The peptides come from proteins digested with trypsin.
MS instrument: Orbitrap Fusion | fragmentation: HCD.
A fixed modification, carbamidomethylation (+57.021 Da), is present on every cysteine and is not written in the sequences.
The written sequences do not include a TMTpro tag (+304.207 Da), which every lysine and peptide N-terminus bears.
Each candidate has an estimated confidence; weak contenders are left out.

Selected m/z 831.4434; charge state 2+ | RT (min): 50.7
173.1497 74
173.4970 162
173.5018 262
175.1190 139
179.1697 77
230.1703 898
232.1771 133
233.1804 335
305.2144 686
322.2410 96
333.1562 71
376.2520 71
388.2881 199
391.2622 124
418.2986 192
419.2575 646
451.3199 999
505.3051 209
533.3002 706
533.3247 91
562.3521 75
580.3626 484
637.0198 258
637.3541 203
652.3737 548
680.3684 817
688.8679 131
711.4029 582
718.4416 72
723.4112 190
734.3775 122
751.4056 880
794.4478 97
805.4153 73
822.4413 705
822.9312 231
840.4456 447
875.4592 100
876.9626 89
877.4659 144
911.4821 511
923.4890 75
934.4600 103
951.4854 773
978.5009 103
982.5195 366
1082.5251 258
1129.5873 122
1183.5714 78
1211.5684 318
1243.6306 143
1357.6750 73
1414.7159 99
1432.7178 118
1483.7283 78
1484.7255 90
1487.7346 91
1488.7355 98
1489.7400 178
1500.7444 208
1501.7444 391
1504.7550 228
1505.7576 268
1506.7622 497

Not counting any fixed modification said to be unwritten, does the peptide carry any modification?
Negative.

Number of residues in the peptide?
It has 9 residues.

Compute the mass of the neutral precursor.
The calculation (m/z − 1.00728) × 2 returns 1660.872 Da.

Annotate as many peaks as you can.
451.32 (y1), 580.36 (y2), 711.40 (y3), 840.45 (y4), 911.48 (y5), 982.52 (y6), 1129.59 (y7), 1243.63 (y8), 419.26 (b1), 533.30 (b2), 680.37 (b3), 751.41 (b4), 822.44 (b5), 951.49 (b6), 1082.53 (b7), 1211.57 (b8), 562.35 (y2-H2O), 734.38 (b4-NH3), 805.42 (b5-NH3), 934.46 (b6-NH3), 391.26 (a1), 505.31 (a2), 652.37 (a3), 723.41 (a4), 794.45 (a5), 923.49 (a6), 1183.57 (a8), 822.93 (prec-NH3²⁺), 333.16 (internal NFA), 305.21 (cleaved tag)

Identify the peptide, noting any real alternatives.
NNFAAEMEK
Assignment confidence: firm